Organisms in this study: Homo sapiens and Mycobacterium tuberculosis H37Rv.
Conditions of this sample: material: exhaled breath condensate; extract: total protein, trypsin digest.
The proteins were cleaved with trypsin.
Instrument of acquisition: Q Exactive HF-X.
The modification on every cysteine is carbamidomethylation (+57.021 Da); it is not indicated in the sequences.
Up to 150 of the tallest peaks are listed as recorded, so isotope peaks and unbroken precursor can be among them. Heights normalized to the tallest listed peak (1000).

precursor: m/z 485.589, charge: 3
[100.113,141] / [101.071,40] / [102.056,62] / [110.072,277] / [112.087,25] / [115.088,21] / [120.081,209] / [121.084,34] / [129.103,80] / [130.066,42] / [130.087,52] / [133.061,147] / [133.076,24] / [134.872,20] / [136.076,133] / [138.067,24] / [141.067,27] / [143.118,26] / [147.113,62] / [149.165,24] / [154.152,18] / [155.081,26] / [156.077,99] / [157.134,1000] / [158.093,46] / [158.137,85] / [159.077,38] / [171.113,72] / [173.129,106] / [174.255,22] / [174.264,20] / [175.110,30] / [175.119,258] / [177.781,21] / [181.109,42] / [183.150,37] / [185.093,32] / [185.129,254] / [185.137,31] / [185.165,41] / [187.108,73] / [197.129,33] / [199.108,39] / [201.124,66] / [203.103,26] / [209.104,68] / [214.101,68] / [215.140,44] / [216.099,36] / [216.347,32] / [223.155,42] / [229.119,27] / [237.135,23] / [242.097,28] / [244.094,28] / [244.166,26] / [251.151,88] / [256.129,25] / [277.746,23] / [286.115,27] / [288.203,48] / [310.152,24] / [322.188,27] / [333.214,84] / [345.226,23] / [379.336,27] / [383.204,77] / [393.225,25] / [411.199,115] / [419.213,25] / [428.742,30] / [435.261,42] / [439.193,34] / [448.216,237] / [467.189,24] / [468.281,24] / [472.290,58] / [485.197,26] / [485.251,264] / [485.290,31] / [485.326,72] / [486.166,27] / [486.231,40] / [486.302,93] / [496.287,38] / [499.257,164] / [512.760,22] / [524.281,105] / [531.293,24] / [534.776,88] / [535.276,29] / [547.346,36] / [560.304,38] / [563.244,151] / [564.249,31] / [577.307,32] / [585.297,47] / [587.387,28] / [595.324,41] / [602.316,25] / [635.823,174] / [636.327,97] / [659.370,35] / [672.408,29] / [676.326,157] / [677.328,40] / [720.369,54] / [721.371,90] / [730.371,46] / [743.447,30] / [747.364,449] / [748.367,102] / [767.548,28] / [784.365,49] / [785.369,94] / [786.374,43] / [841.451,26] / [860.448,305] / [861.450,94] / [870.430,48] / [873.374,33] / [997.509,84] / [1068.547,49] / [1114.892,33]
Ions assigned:
mz,ion
157.134,a2
747.364,y7
860.448,y8
110.072,imm H
175.119,y1
185.129,b2
448.216,y4
635.823,y12^2
499.257,y9^2
676.326,y6
563.244,y5
411.199,int. TTAH
748.367,y7 isotope
636.327,y12^2 isotope
861.450,y8 isotope
251.151,int. HL
534.776,y10^2
158.137,a2 isotope
997.509,y9
209.104,int. AH
201.124,int. LD-CO
1068.547,y10
585.297,y11^2
158.093,y1-NH3
215.140,int. IT
181.109,int. AH-CO
223.155,int. HL-CO
595.324,b6
677.328,y6 isotope
159.077,int. SA
216.099,y4-NH3^2
197.129,int. IT-H2O
577.307,b6-H2O
185.093,int. TT-H2O
564.249,y5 isotope
535.276,y10^2 isotope
322.188,int. AHL
229.119,int. LD
141.067,int. SA-H2O
203.103,int. TT
112.087,imm R-NH3
393.225,int. AHLA
310.152,int. TAH
Best candidate: AITTAHLALDSADR, probability 99%
Modifications: none; Chemical formula: C61H103N19O22; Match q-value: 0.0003; From protein: 2,3-bisphosphoglycerate-dependent phosphoglycerate mutase (gpmA, P9WIC9); Organism: Mycobacterium tuberculosis; Neutral mass: 1453.745 Da; Order taken from the database: A1-I2, S11-D13